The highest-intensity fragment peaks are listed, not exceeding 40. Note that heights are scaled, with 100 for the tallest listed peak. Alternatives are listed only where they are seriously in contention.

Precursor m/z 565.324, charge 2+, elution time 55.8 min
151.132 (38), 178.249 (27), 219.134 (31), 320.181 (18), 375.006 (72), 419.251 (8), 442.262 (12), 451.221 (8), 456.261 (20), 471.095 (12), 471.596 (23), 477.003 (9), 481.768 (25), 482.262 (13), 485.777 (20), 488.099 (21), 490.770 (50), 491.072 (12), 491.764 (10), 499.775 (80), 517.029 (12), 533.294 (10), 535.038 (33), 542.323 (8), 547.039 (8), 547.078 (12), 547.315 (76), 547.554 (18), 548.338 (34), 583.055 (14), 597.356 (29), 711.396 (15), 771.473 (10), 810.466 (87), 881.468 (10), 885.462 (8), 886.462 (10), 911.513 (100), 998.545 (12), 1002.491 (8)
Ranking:
  MPRIVNVTSL (near certain)
Modifications: none; Formula: C49H88N14O14S; Monoisotopic mass: 1128.6325 Da; Explained intensity: 45%; Bond coverage: 5 of 9; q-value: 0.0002; Source protein: MAX gene-associated protein (MGA, Q8IWI9); Location: 2648-2657; Protein's organism: Homo sapiens; Observed mass: 1128.633 Da; Residues the ladder does not order: M1-V5
What each peak is: 219.13 [y(2)], 320.18 [y(3)], 419.25 [y(4)], 533.29 [y(5)], 597.36 [b(5)], 711.40 [b(6)], 810.47 [b(7)], 911.51 [b(8)], 456.26 [b(8)(2+)], 998.55 [b(9)], 499.78 [b(9)(2+)], 490.77 [b(9)-H2O(2+)]

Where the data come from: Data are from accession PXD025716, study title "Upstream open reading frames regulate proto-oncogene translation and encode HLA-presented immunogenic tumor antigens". The material is from Homo sapiens. Conditions of this sample: material: CD34-enriched hematopoietic progenitor cells from mobilized blood; clinical group: benign (no hematological malignancy); extract: HLA class I peptides (W6/32 immunoaffinity); method: nano-LC-MS/MS, Orbitrap Fusion Lumos, CID, positive. Prep note: protease digestion skipped. The technique used to fragment the peptides was CID.